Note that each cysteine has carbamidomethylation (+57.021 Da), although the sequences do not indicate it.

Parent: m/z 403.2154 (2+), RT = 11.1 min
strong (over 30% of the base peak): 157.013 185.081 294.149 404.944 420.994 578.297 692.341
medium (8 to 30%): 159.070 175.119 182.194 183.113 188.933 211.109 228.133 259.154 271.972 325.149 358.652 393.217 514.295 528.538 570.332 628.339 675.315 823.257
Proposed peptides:
- LNNAVM[+15.9949]K: 99%
Elemental formula: C33H60N10O11S
Precursor mass error: -0.2 ppm
Share of listed intensity explained: 37%
Cleavages seen: 4 of 6
Observed mass: 804.416 Da
Stretches of unproven order: N3-A4, M6-K7
Peak annotations: b2-NH3+ at 211.109, b2+ at 228.133, y2+ at 294.149, b3-NH3+ at 325.149, y3+ at 393.217, y5-CH4SO+ at 514.295, y5+ at 578.297, y6-CH4SO+ at 628.339, y6-NH3+ at 675.315, y6+ at 692.341

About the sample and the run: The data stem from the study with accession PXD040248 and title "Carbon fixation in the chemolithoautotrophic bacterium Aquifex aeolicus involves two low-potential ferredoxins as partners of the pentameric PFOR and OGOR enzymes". Sample origin: Aquifex aeolicus. Sample conditions: strain: VF5; material: cells; medium: SME mineral medium with thiosulfate under H2/CO2; time: late exponential phase; extract: total protein extract (5% SDS), S-Trap digestion. Proteolysis was carried out with trypsin. Note that the data were acquired on Q Exactive with HCD fragmentation.